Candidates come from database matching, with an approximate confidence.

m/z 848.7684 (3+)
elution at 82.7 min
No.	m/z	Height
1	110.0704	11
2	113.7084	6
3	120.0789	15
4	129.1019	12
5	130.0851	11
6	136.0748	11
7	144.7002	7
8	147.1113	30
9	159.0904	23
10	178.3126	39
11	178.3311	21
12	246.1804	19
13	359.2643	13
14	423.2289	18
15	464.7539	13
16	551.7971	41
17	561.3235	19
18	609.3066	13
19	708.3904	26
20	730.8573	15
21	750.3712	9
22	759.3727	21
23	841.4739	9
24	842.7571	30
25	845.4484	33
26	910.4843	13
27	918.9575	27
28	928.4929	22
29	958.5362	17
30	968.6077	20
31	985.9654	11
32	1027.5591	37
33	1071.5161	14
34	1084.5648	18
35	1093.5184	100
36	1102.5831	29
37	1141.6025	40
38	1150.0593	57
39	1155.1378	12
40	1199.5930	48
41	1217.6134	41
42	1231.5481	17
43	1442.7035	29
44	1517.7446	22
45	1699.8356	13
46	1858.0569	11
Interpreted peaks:
147.1113	y1
246.1804	y2
359.2643	y3
561.3235	y5
708.3904	y6
845.4484	y7
423.2289	y7(2+)
958.5362	y8
1102.5831	y10
551.7971	y10(2+)
1217.6134	y11
609.3066	y11(2+)
730.8573	y13(2+)
1517.7446	y14
759.3727	y14(2+)
841.4739	b8
928.4929	b9
464.7539	b9(2+)
1027.5591	b10
1141.6025	b12
1442.7035	b14
750.3712	b15(2+)
1699.8356	b17
918.9575	b18(2+)
1093.5184	b21(2+)
1150.0593	b22(2+)
1199.5930	b23(2+)
129.1019	y1-H2O
130.0851	y1-NH3
1084.5648	y10-H2O
910.4843	b9-H2O
842.7571	parent-H2O(3+)
110.0704	H immonium
120.0789	F immonium
159.0904	W immonium
What it could be: {"ANGVRPVFSVGGWDGSLHFSDLVK": 0.85, "ANGVRPVFSVGGWDGSIHFSDLVK": 0.10}
Modified residues: none | Precursor error: -3.4 ppm | Matched intensity: 84% | Cleavages seen: 15 of 23 | Precursor neutral mass: 2543.283 Da | Residues the ladder does not order: A1-F8, S20-D21

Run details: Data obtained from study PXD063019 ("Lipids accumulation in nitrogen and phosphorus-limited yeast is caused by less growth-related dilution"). Species listed for the study: Yarrowia lipolytica and Rhodotorula toruloides. Conditions of this sample: strain: IFO0880; material: cells; method: label-free data-dependent acquisition, Orbitrap Fusion Lumos. The protein sample was treated with trypsin for digestion. The method of fragmentation was HCD.